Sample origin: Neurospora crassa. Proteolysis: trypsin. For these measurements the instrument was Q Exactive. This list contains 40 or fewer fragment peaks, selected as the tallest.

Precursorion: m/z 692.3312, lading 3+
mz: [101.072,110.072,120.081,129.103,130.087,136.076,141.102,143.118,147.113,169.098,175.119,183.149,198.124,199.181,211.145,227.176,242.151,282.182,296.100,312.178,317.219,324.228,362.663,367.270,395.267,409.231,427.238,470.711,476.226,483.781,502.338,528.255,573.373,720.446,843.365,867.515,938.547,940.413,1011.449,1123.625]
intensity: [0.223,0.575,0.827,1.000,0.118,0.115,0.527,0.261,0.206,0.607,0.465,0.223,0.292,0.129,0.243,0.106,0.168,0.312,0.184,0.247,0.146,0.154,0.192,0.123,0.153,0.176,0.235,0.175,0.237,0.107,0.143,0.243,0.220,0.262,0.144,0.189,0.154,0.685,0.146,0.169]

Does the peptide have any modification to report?
Affirmative: phosphorylation on S2.

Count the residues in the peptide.
Residue count: 18.

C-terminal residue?
Arginine, i.e. R.

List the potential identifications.
KS[+79.9663]PPPHLNLAPAEDSEHR, secure, 99%

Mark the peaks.
110.072  immonium H
175.119  y1
198.124  b2-98
282.182  LAP internal
296.100  b2
312.178  y2
362.663  b6^2+
427.238  b8-98^2+
470.711  y8^2+
476.226  b8^2+
483.781  b9-98^2+
528.255  y4
843.365  y7
940.413  y8
1011.449  y9

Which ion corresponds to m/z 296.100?
m/z 296.100 is b2: the first 2 residues (KS), charge 1+.

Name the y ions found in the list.
y1, y2, y4, y7, y8 and y9.

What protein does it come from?
DUF7603 domain-containing protein (NCU02049, Q7SF29), residues 356 to 373.